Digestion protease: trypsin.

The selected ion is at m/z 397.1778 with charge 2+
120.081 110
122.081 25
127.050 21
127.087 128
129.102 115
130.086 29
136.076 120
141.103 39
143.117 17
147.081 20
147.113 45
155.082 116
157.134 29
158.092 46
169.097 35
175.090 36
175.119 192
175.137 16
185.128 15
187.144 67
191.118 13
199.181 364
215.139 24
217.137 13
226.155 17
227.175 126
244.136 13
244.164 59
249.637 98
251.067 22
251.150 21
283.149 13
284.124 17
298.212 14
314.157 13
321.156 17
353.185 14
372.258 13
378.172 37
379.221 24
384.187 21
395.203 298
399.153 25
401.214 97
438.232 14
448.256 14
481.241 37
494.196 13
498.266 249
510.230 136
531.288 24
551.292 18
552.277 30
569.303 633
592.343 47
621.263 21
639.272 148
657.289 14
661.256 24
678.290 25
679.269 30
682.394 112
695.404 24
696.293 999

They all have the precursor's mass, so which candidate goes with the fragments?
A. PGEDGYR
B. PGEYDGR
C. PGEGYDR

A fits best.

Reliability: firm
Annotated peaks: a(2)+ at 127.087; immonium Y at 136.076; b(2)+ at 155.082; y(1)-NH3+ at 158.092; y(1)+ at 175.119; b(3)+ at 284.124; y(2)-NH3+ at 321.156; y(3)+ at 395.203; b(4)+ at 399.153; y(4)+ at 510.230; y(5)-H2O+ at 621.263; y(5)+ at 639.272; y(6)-H2O+ at 678.290; y(6)-NH3+ at 679.269; y(6)+ at 696.293